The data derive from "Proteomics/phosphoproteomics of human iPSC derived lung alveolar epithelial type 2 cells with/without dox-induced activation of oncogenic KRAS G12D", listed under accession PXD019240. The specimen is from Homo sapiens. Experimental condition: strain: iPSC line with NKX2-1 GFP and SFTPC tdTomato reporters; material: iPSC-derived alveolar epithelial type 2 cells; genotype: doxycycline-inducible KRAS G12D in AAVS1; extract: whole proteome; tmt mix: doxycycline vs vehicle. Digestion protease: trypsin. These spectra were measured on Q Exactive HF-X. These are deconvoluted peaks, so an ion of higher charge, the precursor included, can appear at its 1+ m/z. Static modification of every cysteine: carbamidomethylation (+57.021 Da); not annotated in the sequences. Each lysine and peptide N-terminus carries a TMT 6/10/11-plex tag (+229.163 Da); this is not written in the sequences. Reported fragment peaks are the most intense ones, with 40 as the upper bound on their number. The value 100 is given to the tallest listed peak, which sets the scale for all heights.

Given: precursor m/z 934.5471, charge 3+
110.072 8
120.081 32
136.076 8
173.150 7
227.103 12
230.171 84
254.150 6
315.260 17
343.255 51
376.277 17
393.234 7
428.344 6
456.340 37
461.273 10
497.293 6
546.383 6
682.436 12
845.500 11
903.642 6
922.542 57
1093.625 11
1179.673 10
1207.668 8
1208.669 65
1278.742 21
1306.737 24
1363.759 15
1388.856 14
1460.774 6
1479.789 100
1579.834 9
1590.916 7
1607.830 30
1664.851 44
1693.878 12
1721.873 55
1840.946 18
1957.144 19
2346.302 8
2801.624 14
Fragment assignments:
y(1) 376.277
y(3) 546.383
y(4) 903.642
y(8) 1388.856
y(10) 1590.916
y(14) 1957.144
y(17) 2346.302
b(1) 343.255
b(2) 456.340
b(4) 682.436
b(5) 845.500
a(1) 315.260
a(2) 428.344
parent 2801.624
int(PGV) 254.150
imm. Y 136.076
intact tag 230.171
Putative peptide: LLPEYPGVLSDVQEEKGIK [0.99]
Modified residues: only the fixed ones; Monoisotopic mass: 2800.6195 Da; Cleavages seen: 9 of 18; From protein: Dihydrofolate reductase (DHFR, P00374)